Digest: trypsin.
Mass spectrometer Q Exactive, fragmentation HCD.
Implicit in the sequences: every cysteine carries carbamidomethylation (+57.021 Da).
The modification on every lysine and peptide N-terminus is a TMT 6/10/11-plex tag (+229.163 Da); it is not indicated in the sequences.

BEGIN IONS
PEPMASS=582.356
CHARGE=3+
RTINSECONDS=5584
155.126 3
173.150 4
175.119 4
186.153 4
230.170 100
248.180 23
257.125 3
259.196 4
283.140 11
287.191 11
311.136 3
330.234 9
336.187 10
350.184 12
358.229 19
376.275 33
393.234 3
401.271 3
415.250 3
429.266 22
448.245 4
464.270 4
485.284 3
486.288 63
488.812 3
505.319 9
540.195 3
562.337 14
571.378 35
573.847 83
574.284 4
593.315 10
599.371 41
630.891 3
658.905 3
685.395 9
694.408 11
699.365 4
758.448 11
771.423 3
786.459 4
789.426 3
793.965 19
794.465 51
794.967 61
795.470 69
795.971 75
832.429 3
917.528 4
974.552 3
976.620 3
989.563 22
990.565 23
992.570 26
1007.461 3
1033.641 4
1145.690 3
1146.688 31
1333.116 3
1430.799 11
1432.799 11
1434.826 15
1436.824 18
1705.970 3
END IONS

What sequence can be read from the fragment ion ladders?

Taking the precursor at m/z 582.356 with its charge of 3+, we get a neutral mass of 1744.046 Da.

y-ion ladder, read starting at the C-terminus, from H2O plus a proton (19.018):
y1 376.275: +357.257 = K(+229.16)
y2 505.319: +129.044 = E
y3 562.337: +57.018 = G
y5 976.620: +414.283 = tentatively G + K(+229.16), order unknown
y6 1033.641: +57.021 = G
y7 1146.688: +113.047 = P(+15.99)
The whole peptide (MH+) lies 598.37 above the last y ion, matching an unresolved gap

From a start of one proton (1.007), the b ions read from the N-terminal end:
b1 287.191: +286.184 = G with the terminal +229.16
b2 358.229: +71.038 = A
b3 429.266: +71.037 = A
b4 486.288: +57.022 = G
b5 599.371: +113.083 = L/I

Reading, N- to C-terminus: GAAGLP(ox)G<414.283>GEK (unresolved stretches are given as masses). I and L are not distinguished.

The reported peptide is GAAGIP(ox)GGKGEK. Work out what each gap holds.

Gap 414.283 -> GK(tmt) (414.279)
Calculated mass 1744.045 Da; observed 1744.046 Da.

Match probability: 90%
Fragment annotation: intact tag at 230.170, y7(2+) at 573.847, b4 at 486.288, b5 at 599.371, a5 at 571.378, y1 at 376.275, y7 at 1146.688, b3 at 429.266, b2 at 358.229, y3 at 562.337, b1 at 287.191, y2 at 505.319, b11(2+) at 685.395, a2 at 330.234, y6 at 1033.641, a1 at 259.196, a3 at 401.271, y9(2+) at 658.905, int(P(ox)GGKGE) at 771.423, y5 at 976.620, y5(2+) at 488.812